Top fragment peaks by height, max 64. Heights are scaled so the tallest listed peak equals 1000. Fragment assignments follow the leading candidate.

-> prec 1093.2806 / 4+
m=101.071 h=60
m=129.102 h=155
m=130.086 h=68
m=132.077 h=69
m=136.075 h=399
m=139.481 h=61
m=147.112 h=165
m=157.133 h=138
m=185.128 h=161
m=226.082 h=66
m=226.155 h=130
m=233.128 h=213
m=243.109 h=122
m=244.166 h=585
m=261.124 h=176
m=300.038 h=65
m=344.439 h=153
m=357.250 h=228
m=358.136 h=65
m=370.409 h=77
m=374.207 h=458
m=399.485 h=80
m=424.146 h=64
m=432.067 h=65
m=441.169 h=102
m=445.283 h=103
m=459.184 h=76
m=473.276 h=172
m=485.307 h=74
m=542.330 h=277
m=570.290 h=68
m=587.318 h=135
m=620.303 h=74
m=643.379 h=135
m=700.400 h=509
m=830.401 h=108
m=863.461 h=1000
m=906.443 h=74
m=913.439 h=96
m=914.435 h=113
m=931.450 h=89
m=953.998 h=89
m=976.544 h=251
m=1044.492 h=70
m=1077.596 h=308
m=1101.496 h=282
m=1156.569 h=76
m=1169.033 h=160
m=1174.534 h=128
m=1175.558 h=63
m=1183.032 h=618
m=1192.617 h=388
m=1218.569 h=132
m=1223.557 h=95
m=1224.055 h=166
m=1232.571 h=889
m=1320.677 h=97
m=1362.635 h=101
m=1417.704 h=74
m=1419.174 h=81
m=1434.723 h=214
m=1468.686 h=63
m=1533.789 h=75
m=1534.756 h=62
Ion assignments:
- 147.112: y1
- 244.166: y2
- 357.250: y3
- 485.307: y4
- 542.330: y5
- 643.379: y6
- 700.400: y7
- 863.461: y8
- 976.544: y9
- 1077.596: y10
- 1192.617: y11
- 1320.677: y12
- 1434.723: y13
- 1533.789: y14
- 953.998: y17(2+)
- 185.128: b2
- 906.443: b8
- 1156.569: b10
- 1044.492: b18(2+)
- 1101.496: b19(2+)
- 1183.032: b20(2+)
- 1232.571: b21(2+)
- 1362.635: b23(2+)
- 1419.174: b24(2+)
- 1468.686: b25(2+)
- 129.102: y1-H2O
- 130.086: y1-NH3
- 226.155: y2-H2O
- 1417.704: y13-NH3
- 570.290: b10-NH3(2+)
- 620.303: b11-H2O(2+)
- 1174.534: b20-NH3(2+)
- 1223.557: b21-H2O(2+)
- 1224.055: b21-NH3(2+)
- 157.133: a2
- 233.128: internal PY-CO
- 243.109: internal NQ
- 261.124: internal PY
- 358.136: internal NQD
- 374.207: internal PYL
- 459.184: internal NQDT
- 473.276: internal VPYL
- 587.318: internal PYLVN
- 101.071: imm(Q)
- 136.075: imm(Y)
Proposed sequence: ALSQFMLDLHTEQHGYSENYVPYLVNQDTLYGTGQLPK - 99%
Chemical formula: C197H293N49O62S; Precursor error: -1.6 ppm; Cleavages seen: 22 of 37; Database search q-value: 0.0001; Precursor neutral mass: 4369.093 Da

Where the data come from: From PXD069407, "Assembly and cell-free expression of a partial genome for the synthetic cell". Sample details: material: cell-free expression reaction (PURE system); time: 16 h at 37 °C; extract: tryptic digest. Peptides were produced with trypsin as the protease. Spectra were acquired on Q Exactive.